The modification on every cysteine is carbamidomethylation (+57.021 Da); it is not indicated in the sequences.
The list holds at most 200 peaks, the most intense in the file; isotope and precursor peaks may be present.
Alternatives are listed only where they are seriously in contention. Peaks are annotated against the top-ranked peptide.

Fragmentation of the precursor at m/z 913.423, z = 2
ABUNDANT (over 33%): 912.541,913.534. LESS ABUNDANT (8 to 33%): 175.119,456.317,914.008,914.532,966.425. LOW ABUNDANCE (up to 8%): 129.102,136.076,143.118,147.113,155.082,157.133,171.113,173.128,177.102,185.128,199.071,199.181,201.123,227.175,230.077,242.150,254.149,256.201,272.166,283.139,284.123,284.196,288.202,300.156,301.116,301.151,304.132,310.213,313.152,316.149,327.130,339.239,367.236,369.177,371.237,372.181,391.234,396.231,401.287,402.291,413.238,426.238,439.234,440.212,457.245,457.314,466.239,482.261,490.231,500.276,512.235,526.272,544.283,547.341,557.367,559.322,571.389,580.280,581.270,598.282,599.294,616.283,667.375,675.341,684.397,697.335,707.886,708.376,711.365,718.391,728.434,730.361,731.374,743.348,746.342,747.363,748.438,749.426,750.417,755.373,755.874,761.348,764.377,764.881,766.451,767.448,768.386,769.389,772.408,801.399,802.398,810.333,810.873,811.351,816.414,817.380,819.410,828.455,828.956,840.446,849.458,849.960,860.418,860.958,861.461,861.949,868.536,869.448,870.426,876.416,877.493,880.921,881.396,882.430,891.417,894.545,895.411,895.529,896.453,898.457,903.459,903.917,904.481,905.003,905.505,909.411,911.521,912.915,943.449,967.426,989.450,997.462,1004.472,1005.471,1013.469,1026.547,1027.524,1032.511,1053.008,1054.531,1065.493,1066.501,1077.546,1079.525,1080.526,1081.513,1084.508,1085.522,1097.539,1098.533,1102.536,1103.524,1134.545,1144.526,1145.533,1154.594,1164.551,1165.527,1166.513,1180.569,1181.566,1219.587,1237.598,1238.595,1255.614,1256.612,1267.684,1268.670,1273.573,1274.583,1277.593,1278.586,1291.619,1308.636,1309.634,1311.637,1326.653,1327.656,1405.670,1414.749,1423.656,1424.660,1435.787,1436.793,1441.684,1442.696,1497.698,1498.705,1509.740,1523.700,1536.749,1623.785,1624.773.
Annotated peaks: {"175.12": "y1 +R", "466.24": "y3 +QY", "581.27": "y4 +D", "810.33": "y6 +ND", "909.41": "y7 +V", "966.43": "y8 +G", "1065.49": "y9 +V", "1164.55": "y10 +V", "1311.64": "y11 +F", "1497.70": "y13 +GT(fo)", "230.08": "b3 +GDG", "761.35": "b8", "860.42": "b9 +V", "1423.66": "y12-NH3", "743.35": "b8-H2O", "136.08": "immonium Y", "967.43": "y8 13C", "1066.50": "y9 13C", "1424.66": "y12-NH3 13C", "1498.71": "y13 13C"}
Best hit: GDGVGT(fo)FVVGVNDDQYR
Conf.: fairly confident, 85%
Also possible: none
Mods: formylation on T6 | Formula: C78H116N22O29 | Monoisotopic mass: 1824.8279 Da | Backbone bonds with an ion: 11 of 16 | Order not fixed by the main ion series: G1-G3, G5-T6, N12-D13, Q15-Y16

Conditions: The sample: organism: Synechococcus; treatment: uninfected. Digestion: trypsin. Fragmentation by HCD; spectra measured on Q Exactive.